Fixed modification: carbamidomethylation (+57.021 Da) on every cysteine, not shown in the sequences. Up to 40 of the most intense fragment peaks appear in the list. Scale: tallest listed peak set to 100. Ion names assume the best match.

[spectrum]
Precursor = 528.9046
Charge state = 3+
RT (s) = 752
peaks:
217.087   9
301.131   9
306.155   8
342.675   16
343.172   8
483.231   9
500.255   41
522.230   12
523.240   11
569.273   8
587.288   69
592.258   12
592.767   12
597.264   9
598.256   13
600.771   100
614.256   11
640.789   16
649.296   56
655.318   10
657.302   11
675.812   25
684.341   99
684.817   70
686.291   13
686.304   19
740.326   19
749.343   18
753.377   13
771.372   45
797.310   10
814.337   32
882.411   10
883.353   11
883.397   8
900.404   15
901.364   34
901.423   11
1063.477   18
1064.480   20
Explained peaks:
600.771	y10++
684.341	y6
684.817	y12++
587.288	y5
649.296	y11++
771.372	y7
500.255	y4
901.364	b8
814.337	b7
675.812	y12-H2O++
1064.480	y9 iso1
740.326	y13-H2O++
1063.477	y9
749.343	y13++
342.675	y6++
640.789	y11-NH3++
900.404	y8
522.230	b5
592.258	y10-NH3++
883.353	b8-H2O
614.256	int(PHYES)
882.411	y8-H2O
301.131	int(HY)
483.231	y4-NH3
569.273	y5-H2O
306.155	int(APH)
883.397	y8-NH3
Possible identities:
- SEAPHYESPSNNPR: 99%
Molecular formula: C66H97N21O25; Bond coverage: 10 of 13; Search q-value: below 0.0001; Neutral mass: 1583.692 Da; Stretches of unproven order: N11-R14

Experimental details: Species: Flavobacterium sp. F52. Experimental condition: strain: DSM2064 (UW101); material: whole cells; medium: minimal A medium with xyloglucan. Proteins were cut into peptides with trypsin. Which instrument? Orbitrap Fusion.